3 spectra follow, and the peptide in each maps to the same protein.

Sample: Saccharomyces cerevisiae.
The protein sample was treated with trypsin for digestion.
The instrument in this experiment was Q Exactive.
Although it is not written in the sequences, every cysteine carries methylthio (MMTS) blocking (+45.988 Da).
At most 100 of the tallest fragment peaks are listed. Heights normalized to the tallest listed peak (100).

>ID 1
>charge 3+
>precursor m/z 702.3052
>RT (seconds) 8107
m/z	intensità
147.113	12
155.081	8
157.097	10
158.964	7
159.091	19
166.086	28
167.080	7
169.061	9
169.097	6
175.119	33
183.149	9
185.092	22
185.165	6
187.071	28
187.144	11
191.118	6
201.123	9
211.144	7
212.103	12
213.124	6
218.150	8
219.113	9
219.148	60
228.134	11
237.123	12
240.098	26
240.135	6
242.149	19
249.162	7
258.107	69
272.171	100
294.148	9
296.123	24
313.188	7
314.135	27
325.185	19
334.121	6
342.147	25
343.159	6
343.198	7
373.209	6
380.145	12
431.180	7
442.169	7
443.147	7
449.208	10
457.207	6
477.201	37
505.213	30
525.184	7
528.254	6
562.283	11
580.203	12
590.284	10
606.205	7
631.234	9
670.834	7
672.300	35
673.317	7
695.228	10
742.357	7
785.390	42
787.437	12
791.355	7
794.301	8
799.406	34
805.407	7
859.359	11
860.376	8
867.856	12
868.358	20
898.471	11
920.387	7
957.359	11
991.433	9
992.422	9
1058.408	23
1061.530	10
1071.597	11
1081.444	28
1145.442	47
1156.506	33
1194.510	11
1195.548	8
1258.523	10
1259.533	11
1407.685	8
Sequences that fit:
1. EGALPSEYLSTYVDHCM[+15.9949]K (prob. 0.99)
Assigned peaks:
ion	m/z
y1	147.113
y2	294.148
y3	443.147
y4	580.203
y5	695.228
y6	794.301
y7	957.359
y8	1058.408
y9	1145.442
y10	1258.523
y14++	867.856
b2	187.071
b3	258.107
y5-CH4SO	631.234
y9-CH4SO	1081.444
b2-H2O	169.061
b3-H2O	240.098
int GAL	242.149
int PSE-H2O	296.123
int PSE	314.135
int SEY	380.145
int PSEYL	590.284
y14++ iso1	868.358
y10 iso1	1259.533

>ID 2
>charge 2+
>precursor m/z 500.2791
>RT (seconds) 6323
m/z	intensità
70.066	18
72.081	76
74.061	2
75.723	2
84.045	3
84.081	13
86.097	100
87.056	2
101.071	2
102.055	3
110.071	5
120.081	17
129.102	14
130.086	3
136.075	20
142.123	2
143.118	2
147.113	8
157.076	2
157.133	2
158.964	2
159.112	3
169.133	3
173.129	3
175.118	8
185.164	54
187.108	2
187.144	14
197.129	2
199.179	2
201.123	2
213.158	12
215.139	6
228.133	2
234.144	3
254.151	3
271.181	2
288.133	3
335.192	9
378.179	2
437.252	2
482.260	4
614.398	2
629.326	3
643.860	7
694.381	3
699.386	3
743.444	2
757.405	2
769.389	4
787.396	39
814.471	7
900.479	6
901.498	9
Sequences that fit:
1. VLGTFFTSK (prob. 0.99)
Assigned peaks:
ion	m/z
y1	147.113
y2	234.144
y3	335.192
y4	482.260
y5	629.326
y7	787.396
y8	900.479
b2	213.158
y1-H2O	129.102
y1-NH3	130.086
y7-H2O	769.389
a2	185.164
imm V	72.081
imm T	74.061
imm K-NH3	84.081
imm L/I	86.097
imm F	120.081

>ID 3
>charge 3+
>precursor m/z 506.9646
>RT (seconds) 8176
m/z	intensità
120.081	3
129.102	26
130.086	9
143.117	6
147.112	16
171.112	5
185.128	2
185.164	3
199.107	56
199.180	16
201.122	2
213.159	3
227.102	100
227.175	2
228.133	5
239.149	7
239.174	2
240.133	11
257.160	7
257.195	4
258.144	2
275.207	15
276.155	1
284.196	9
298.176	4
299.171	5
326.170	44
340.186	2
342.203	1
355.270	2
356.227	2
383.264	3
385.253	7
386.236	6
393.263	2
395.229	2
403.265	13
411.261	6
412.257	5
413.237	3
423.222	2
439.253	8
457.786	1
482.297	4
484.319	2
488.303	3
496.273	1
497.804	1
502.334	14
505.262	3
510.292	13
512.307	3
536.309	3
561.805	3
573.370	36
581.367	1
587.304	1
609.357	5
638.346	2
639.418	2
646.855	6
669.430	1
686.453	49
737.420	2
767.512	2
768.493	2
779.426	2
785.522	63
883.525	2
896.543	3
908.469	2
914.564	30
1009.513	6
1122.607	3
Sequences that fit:
1. LIGLLTEKDIFEK (prob. 0.99)
Assigned peaks:
ion	m/z
y1	147.112
y2	276.155
y3	423.222
y4	536.309
y5++	326.170
y6	779.426
y7	908.469
y8	1009.513
y8++	505.262
y9	1122.607
y9++	561.805
y11++	646.855
b2	227.175
b3	284.196
y1-H2O	129.102
y1-NH3	130.086
y2-H2O	258.144
y11-NH3++	638.346
a2	199.180
imm F	120.081

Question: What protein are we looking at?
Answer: Cullin-3 (CUL3, P53202).

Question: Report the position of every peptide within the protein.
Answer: EGALPSEYLSTYVDHCMK (380-397), LIGLLTEKDIFEK (419-431), VLGTFFTSK (461-469).

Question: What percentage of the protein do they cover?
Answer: Covered: 40 of 744 residues = 5%.